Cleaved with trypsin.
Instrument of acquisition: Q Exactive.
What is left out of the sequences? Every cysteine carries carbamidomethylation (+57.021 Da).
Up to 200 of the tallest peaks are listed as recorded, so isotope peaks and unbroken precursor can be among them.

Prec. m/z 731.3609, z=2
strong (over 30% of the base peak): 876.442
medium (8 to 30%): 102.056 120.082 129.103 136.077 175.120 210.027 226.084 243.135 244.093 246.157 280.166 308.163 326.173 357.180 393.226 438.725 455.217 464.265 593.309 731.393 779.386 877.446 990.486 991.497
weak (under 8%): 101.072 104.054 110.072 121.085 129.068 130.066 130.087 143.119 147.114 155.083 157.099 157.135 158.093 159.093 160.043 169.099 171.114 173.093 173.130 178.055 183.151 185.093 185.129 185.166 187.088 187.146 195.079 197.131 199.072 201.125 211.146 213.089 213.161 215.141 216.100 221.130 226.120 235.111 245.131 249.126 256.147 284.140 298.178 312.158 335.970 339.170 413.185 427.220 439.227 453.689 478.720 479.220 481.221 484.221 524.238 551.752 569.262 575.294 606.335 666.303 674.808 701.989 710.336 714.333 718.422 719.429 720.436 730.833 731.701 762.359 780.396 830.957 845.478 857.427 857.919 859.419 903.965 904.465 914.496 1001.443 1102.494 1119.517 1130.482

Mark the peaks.
mz,ion
175.120,y1
246.157,y2
393.226,y3
464.265,y4
593.309,y5
779.386,y6
876.442,y7
438.725,y7++
990.486,y8
1119.517,y9
158.093,y1-NH3
575.294,y5-H2O
762.359,y6-NH3
859.419,y7-NH3
1102.494,y9-NH3
551.752,y9-NH3++
213.089,b2-NH3
326.173,b3-NH3
455.217,b4-NH3
569.262,b5-NH3
101.072,a1
187.146,TL-CO internal
197.131,TL-H2O internal
215.141,TL internal
216.100,EN-CO internal
226.084,EN-H2O internal
243.135,LE internal
244.093,EN internal
256.147,PW-CO internal
284.140,PW internal
339.170,LEN-H2O internal
357.180,LEN internal
413.185,PWE internal
484.221,PWEA internal
102.056,immonium E
120.082,immonium F
159.093,immonium W
121.085,immonium F 13C
439.227,y7++ 13C
780.396,y6 13C
877.446,y7 13C
991.497,y8 13C

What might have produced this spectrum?
QTLENPWEAFAR
Confidence: 99%

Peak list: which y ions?
y1, y2, y3, y4, y5, y6, y7, y8 and y9.

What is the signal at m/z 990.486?
m/z: 990.486 | Ion: y8 | Description: the last 8 residues (NPWEAFAR), charge 1+